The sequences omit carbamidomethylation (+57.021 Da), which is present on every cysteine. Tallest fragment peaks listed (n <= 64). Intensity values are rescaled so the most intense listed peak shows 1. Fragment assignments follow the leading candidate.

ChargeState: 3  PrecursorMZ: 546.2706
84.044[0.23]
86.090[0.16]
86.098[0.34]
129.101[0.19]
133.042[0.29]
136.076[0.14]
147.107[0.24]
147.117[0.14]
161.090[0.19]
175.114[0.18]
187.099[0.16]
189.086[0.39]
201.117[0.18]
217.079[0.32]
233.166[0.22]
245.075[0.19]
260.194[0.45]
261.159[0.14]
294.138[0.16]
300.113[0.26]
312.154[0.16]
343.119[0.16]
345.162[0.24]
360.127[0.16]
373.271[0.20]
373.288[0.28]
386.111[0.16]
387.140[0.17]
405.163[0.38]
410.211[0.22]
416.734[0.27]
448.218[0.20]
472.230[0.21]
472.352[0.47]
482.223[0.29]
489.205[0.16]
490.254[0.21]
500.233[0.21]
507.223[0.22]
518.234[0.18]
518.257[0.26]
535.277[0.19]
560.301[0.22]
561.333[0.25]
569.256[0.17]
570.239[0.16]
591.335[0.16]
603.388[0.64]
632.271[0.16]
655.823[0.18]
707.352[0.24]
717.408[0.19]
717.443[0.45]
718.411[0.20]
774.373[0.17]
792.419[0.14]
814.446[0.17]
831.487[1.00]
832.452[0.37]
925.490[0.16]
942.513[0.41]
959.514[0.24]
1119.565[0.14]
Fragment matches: 260.19 (y2 +LK), 373.29 (y3 +I), 472.35 (y4 +V), 603.39 (y5 +M), 717.44 (y6 +N), 831.49 (y7 +N), 1119.57 (y9 +CQ), 189.09 (b2 +TS), 405.16 (b4 +ES), 129.10 (y1-18), 814.45 (y7-17), 942.51 (y8-17), 300.11 (b3-18), 500.23 (b5-18), 161.09 (a2), 345.16 (internal NMV), 84.04 (E-18 immonium), 86.10 (L/I immonium), 133.04 (C(cam) immonium)
Match: TSESLCQNNMVILK
Certainty: 99%
Calculated mass: 1635.7960 Da
Intensity explained: 44%
Bond coverage: 9 of 13
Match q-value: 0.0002
Protein: Exportin-1 (XPO1, O14980)
Taxon: Homo sapiens
Observed mass: 1635.790 Da
Stretches of unproven order: T1-S2, E3-S4, C6-Q7, L13-K14

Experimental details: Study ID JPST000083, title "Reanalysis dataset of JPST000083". Sample source (organism): Homo sapiens. Recorded for this sample: strain: 414C2 induced pluripotent stem cell line; material: cells. Enzymatic digestion was performed using trypsin. Measured on TripleTOF 5600.